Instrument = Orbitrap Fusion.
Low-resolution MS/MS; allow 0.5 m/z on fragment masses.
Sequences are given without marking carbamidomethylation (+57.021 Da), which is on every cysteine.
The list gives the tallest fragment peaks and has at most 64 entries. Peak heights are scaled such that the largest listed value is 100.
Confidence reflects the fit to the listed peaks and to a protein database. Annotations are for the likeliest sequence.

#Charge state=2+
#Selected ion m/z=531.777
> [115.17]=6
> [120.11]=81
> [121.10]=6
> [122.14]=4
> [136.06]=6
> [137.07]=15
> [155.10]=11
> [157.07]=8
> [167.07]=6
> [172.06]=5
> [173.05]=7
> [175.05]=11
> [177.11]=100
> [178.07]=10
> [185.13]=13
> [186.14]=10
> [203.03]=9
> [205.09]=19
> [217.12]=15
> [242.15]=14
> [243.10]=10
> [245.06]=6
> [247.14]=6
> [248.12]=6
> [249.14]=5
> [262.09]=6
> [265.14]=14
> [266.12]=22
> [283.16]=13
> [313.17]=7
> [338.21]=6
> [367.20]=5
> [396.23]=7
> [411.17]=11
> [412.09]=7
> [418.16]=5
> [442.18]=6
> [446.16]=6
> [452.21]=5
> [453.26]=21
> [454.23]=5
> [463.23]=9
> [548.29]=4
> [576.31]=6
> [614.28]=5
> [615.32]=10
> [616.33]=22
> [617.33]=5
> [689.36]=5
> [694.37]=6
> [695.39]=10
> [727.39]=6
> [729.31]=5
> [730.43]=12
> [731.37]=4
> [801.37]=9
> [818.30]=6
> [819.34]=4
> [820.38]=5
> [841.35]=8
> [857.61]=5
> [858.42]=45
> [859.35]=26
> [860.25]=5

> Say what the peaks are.
155.10 y1 +K(+8); 283.16 y2 +Q; 396.23 y3 +I; 453.26 y4 +G; 616.33 y5 +Y; 801.37 y7 +GQ; 858.42 y8 +G; 205.09 b2 +GF; 262.09 b3 +G; 137.07 y1-H2O; 265.14 y2-H2O; 266.12 y2-NH3; 727.39 y6-NH3; 841.35 y8-NH3; 177.11 a2; 120.11 imm F; 136.06 imm Y; 454.23 y4 isotope; 617.33 y5 isotope; 859.35 y8 isotope

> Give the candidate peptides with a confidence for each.
GFGGQYGIQK(+8)
Confidence: 0.99

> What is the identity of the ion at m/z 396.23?
mz=396.23; ion=y3; description=the last 3 residues (IQK), charge 1+

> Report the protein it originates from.
Hematopoietic lineage cell-specific protein (HCLS1, P14317), residues 193 to 202.